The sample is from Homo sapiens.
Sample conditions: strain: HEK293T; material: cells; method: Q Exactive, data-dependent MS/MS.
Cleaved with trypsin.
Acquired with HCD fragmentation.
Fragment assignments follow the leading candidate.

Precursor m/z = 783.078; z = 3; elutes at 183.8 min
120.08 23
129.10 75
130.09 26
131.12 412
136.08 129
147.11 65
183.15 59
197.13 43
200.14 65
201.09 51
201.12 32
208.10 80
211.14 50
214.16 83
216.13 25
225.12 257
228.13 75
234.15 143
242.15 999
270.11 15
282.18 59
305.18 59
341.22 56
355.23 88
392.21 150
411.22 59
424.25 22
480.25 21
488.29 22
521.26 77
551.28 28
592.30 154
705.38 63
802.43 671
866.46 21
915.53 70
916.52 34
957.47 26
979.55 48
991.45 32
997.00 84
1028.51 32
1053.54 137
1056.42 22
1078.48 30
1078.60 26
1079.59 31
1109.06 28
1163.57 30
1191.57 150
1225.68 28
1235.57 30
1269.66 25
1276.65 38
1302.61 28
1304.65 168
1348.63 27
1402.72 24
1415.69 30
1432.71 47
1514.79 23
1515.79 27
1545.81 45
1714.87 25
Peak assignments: 129.10 [y_1-H2O+], 130.09 [y_1-NH3+], 136.08 [imm Y], 147.11 [y_1+], 183.15 [int(LP-CO)], 201.09 [int(AE)], 201.12 [int(IS)], 211.14 [int(LP)], 214.16 [a_2+], 216.13 [y_2-H2O+], 225.12 [b_2-NH3+], 234.15 [y_2+], 242.15 [b_2+], 282.18 [int(PLA)], 305.18 [y_3+], 355.23 [b_3+], 392.21 [y_4+], 411.22 [int(PLAE)], 424.25 [b_4-H2O+], 521.26 [y_5+], 592.30 [y_6+], 705.38 [y_7+], 802.43 [y_8+], 997.00 [y_18++], 1053.54 [y_19++], 1109.06 [y_20-NH3++], 1269.66 [b_11+], 1402.72 [y_13-H2O+], 1415.69 [b_12-NH3+], 1432.71 [b_12+], 1545.81 [b_13+]
Peptide call: LQISLDQERDAYLPLAESASK (prob. 99%)
Modifications: none
Monoisotopic mass: 2346.2067 Da
Bonds covered: 12 of 20
Source protein: Cytoplasmic dynein 2 heavy chain 1 (DYNC2H1, Q8NCM8)
Location: 3481-3501
Taxon: Homo sapiens
Stretches of unproven order: L1-Q2, S4-A11